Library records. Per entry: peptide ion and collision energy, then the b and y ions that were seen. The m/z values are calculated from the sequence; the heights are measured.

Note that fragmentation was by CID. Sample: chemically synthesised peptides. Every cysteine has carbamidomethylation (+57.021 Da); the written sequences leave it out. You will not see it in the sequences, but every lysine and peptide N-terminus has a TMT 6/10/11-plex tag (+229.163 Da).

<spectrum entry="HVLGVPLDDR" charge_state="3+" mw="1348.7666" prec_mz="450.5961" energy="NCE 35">
<masses>771.400 735.471 636.403 615.310 579.382 530.821 518.257 466.298 442.745 416.766 405.173 368.239 367.229 357.693 318.705 308.158 290.146 233.652 175.119</masses>
<heights>9 33 14 80 3 13 3 9 3 2 3 79 8 3 31 100 21 1 1</heights>
<assignment>"y_7" "b_5" "b_4" "y_5" "b_3" "b_8++" "y_4" "b_2" "y_8++" "b_6++" "y_3" "b_5++" "b_1" "y_6++" "b_4++" "y_5++" "y_2" "b_2++" "y_1"</assignment>
</spectrum>

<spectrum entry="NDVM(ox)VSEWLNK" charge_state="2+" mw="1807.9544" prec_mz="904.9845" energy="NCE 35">
<masses>1005.557 789.482 558.308 490.319 459.240</masses>
<heights>50 75 25 25 100</heights>
<assignment>"y_6" "y_4" "b_3" "y_2" "b_2"</assignment>
</spectrum>